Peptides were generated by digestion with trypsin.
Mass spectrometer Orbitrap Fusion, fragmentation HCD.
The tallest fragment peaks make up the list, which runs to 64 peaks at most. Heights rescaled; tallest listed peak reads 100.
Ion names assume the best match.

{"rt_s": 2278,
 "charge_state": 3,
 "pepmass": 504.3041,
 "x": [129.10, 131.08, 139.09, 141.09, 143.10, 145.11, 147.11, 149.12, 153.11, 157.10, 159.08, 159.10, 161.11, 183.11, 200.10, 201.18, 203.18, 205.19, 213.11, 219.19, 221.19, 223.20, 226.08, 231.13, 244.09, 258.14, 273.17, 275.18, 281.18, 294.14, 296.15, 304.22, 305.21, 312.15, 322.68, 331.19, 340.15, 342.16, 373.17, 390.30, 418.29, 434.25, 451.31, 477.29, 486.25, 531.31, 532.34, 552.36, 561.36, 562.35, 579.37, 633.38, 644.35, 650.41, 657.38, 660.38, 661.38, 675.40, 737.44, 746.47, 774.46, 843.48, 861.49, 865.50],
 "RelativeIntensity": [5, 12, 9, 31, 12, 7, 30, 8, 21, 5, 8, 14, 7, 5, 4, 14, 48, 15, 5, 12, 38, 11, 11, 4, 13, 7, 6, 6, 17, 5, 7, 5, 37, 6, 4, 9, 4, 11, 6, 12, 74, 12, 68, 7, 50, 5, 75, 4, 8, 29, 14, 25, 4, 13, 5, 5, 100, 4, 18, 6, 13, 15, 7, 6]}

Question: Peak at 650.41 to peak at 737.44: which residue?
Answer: The residue mass of serine (S) is 87.03, which matches the gap of 87.03.

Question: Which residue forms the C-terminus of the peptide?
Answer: It is lysine (K).

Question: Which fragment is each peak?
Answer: internal AQ (200.10), internal NE-H2O (226.08), internal NE (244.09), a1 (390.30), b1 (418.29), y1 (451.31), b2 (532.34), y2-H2O (561.36), y2-NH3 (562.35), y2 (579.37), a3 (633.38), b3-NH3 (644.35), y3 (650.41), b3 (661.38), y4 (737.44), a4 (746.47), b4 (774.46), b5-H2O (843.48), b5 (861.49)

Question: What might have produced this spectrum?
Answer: [iTRAQ8plex]-INELSAQK[iTRAQ8plex]
Est. probability: 0.99

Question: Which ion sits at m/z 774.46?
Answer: It is b4 at m/z 774.46: the first 4 residues (INEL), charge 1+.

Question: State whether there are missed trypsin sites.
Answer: No, none.